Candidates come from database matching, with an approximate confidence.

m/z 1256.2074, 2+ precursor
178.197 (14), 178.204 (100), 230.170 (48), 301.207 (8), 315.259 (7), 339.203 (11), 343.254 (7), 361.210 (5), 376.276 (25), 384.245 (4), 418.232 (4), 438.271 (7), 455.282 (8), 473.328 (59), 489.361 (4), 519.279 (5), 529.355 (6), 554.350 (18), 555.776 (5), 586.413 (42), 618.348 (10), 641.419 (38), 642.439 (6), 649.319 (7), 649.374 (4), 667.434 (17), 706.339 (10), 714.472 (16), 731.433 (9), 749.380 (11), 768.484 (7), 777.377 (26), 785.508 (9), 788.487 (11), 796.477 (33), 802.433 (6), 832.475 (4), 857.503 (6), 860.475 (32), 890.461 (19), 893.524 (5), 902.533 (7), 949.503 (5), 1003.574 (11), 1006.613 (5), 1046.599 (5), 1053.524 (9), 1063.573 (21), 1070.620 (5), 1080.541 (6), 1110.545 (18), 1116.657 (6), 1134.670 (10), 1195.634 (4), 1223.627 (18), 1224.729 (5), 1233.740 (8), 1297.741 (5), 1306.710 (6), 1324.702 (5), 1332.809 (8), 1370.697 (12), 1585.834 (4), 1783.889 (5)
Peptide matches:
#1 [TMT6plex]-MGGSSGALYGLFLTAAAQPLK[TMT6plex], probability 0.99
Molecular formula: C109[13C]8H189N25[15N]2O31S; Calculated monoisotopic mass: 2510.3973 Da; Mass error: +1.2 ppm; Explained intensity: 35%; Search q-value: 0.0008; From protein: Triokinase/FMN cyclase (Tkfc, Q8VC30); Location: 443-463; Organism: Mus musculus; Order taken from the database: G3-S5, L13-A16
Ions assigned:
376.28	y1
489.36	y2
586.41	y3
714.47	y4
785.51	y5
361.21	b1
418.23	b2
649.32	b5
706.34	b6
777.38	b7
890.46	b8
1053.52	b9
1110.55	b10
1223.63	b11
1370.70	b12
768.48	y5-NH3
749.38	a7
1195.63	a11
339.20	internal QPL
230.17	cleaved tag

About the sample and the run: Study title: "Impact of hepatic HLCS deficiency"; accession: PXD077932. The sample is from Mus musculus. Experimental condition: run type: fraction series; material: liver; genotype: Hlcs floxed; time: 24 h fasted; tmt mix: eGFP-injected control and iCre-injected Hlcs liver knockout; fraction: 24. Proteins were digested with trypsin. The instrument in this experiment was Orbitrap Fusion Lumos; ions were fragmented by HCD.